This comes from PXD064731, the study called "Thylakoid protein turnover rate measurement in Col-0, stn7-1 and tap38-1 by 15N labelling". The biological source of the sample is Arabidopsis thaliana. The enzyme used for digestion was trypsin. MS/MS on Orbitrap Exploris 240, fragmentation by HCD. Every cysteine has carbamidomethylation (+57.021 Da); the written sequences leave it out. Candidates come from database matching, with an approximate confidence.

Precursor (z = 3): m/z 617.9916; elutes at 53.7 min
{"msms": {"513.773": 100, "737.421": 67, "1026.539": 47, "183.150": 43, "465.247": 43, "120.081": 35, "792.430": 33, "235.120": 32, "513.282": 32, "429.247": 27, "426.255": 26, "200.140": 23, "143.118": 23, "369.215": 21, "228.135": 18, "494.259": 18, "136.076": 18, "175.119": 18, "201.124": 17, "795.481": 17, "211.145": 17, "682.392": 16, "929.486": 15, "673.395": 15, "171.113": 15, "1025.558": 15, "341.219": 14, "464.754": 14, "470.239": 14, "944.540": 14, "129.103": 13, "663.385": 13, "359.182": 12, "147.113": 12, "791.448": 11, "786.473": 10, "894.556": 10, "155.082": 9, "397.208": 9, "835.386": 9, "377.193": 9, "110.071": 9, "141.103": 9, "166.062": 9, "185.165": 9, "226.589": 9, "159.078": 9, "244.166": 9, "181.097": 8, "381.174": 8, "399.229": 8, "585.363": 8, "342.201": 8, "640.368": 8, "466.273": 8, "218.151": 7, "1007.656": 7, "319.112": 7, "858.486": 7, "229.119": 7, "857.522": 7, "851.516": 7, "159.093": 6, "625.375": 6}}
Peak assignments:
m/z 147.113: y(1) +K
m/z 244.166: y(2) +P
m/z 640.368: y(6)
m/z 737.421: y(7) +P
m/z 369.215: y(7)²⁺
m/z 171.113: b(2) +GL
m/z 129.103: y(1)-H2O
m/z 143.118: a(2)
Candidates:
1. GLMSGSPGIESVPGPELPK (confidence 80%)
Observed mass: 1850.953 Da